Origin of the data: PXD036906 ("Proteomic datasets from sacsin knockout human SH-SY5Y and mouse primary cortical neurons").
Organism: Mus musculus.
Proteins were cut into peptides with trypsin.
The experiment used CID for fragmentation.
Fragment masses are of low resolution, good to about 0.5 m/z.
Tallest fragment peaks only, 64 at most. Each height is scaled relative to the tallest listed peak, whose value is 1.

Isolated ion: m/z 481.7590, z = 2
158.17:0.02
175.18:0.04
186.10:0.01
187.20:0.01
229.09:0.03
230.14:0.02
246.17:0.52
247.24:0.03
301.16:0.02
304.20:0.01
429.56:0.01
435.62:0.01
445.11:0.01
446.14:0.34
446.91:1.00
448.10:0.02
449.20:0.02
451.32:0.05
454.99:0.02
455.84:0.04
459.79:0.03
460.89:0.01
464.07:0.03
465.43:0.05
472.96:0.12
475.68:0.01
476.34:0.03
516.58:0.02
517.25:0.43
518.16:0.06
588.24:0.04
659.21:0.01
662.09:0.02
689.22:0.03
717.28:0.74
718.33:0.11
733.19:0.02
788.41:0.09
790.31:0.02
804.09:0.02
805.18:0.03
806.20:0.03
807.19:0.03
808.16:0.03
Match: [+229.1629]-ATDAEAR [0.90]
Formula: C36[13C]4H68N11[15N]O15
Error: +0.3 ppm
Intensity explained: 59%
Bonds covered: 4 of 6
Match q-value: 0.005
Protein: FAT atypical cadherin 1 (Fat1, A0A1L1SQU7)
Taxon: Mus musculus
Neutral mass: 961.503 Da
Stretches of unproven order: A1-D3
Explained peaks:
175.18 y1
229.09 y2-NH3
246.17 y2
446.14 y4
472.96 p-H2O 2+
517.25 b3
518.16 b3 M+1
588.24 b4
717.28 b5
718.33 b5 M+1
788.41 b6